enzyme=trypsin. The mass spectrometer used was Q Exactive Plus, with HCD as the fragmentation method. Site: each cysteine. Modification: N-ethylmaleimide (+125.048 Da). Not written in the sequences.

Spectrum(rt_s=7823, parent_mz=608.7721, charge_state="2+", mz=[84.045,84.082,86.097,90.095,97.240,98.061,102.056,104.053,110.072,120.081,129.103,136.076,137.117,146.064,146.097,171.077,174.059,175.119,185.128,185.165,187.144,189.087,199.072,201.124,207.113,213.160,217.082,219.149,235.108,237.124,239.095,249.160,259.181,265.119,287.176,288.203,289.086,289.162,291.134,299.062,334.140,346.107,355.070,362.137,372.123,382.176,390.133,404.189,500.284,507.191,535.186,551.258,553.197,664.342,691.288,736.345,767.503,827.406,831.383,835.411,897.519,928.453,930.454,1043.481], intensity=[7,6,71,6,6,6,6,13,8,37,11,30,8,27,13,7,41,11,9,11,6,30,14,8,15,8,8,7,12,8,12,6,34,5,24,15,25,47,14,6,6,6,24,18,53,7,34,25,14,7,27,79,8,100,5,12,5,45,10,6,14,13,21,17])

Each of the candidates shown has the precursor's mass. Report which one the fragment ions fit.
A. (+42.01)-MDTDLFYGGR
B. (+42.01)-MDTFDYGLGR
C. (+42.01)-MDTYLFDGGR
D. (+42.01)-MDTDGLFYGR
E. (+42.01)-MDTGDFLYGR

(+42.01)-MDTYLFDGGR, labeled C.

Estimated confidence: 99%
Peak labels: {"175.119": "y1", "289.162": "y3", "404.189": "y4", "551.258": "y5", "664.342": "y6", "827.406": "y7", "928.453": "y8", "1043.481": "y9", "174.059": "b1", "289.086": "b2", "390.133": "b3", "553.197": "b4", "372.123": "b3-H2O", "535.186": "b4-H2O", "146.064": "a1", "362.137": "a3", "189.087": "internal-DT-CO", "199.072": "internal-DT-H2O", "217.082": "internal-DT", "237.124": "internal-TY-CO", "265.119": "internal-TY", "86.097": "Imm-L/I", "104.053": "Imm-M", "120.081": "Imm-F", "136.076": "Imm-Y"}